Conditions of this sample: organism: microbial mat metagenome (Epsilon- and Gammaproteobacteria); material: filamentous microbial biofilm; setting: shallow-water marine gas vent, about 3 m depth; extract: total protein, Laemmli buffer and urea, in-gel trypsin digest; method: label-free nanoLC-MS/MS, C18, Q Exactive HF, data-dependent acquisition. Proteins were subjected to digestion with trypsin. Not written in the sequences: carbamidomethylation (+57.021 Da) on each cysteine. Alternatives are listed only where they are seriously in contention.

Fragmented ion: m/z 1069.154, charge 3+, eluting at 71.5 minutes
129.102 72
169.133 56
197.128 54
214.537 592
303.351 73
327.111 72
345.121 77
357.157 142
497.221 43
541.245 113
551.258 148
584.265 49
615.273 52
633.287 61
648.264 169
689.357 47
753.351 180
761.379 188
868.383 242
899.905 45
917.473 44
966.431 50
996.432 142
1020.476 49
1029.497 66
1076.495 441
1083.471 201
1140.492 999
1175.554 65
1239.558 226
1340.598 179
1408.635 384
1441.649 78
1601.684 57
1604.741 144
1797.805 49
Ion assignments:
y5	551.258
y7 +TT	753.351
y8 +D	868.383
y9 +Q	996.432
y10 +S	1083.471
y11 +G	1140.492
y12 +V	1239.558
y13 +T	1340.598
y14 +T	1441.649
y15 +C	1601.684
y17 +PV	1797.805
b7	648.264
b11	1029.497
b14 +YSE	1408.635
b16 +PV	1604.741
y7-CH4SO	689.357
y11-CH4SO	1076.495
y12-CH4SO	1175.554
b4-H2O	345.121
b7-CH4SO	584.265
int. PV-CO	169.133
int. PV	197.128
int. PVC	357.157
int. PGVYSE	633.287
Rank 1: ASGM[Oxidation]EGVKPGVYSEPVCTTVGSQDTTGAM[Oxidation]TR
ID confidence: very likely
Next best: none
Elemental formula: C130H213N37O51S3
Monoisotopic mass: 3204.4373 Da
Matched intensity: 75%
Precursor neutral mass: 3204.440 Da
Residues the ladder does not order: A1-V7, K8-V11, Y12-E14, P15-V16, G27-R31